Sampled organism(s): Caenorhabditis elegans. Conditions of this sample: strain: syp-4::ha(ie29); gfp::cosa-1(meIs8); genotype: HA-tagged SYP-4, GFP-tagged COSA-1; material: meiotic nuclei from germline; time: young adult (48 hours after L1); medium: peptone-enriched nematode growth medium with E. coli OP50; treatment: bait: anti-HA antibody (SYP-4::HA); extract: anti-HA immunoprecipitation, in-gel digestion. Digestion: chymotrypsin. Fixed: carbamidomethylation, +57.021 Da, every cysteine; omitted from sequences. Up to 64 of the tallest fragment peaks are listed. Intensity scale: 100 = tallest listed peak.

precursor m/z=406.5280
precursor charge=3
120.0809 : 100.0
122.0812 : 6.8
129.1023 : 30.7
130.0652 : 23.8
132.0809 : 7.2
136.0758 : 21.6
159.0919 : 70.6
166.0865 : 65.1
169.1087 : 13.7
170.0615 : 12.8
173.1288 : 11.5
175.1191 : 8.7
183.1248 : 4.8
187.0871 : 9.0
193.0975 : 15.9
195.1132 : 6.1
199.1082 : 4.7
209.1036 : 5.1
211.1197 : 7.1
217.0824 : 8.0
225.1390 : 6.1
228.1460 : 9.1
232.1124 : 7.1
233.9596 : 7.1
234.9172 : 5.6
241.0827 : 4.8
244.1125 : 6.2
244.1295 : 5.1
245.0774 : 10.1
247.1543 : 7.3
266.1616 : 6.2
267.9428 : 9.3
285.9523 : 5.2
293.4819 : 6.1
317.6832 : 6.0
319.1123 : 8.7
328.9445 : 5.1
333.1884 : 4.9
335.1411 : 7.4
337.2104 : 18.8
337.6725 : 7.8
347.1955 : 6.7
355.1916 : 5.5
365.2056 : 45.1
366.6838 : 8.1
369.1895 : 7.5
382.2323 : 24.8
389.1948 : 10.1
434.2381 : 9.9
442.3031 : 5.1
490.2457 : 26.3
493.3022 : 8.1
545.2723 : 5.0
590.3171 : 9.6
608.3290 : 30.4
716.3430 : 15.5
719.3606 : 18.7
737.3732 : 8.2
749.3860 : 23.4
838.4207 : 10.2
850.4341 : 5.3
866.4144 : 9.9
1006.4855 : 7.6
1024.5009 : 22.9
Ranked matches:
#1 RAHKDEEWF (almost certain)
Modified residues: none
Theoretical neutral mass: 1216.5625 Da
Precursor mass error: -0.3 ppm
Matched intensity: 51%
Cleavages seen: 7 of 8
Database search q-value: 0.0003
Protein match: Serrate RNA effector molecule homolog (srrt-1, Q966L5)
Protein positions: 124-132
Organism: Caenorhabditis elegans
Precursor neutral mass: 1216.562 Da
Annotated peaks:
120.08: imm. F
159.09: imm. W
166.09: y1
209.10: internal AH
211.12: b2-NH3
217.08: internal DE-CO
228.15: b2
244.13: internal KD
245.08: internal DE
247.15: b4 2+
266.16: internal HK
337.21: a3
347.20: b3-H2O
365.21: b3
369.19: b6 2+
493.30: b4
590.32: b5-H2O
608.33: b5
719.36: b6-H2O
737.37: b6
838.42: a7
866.41: b7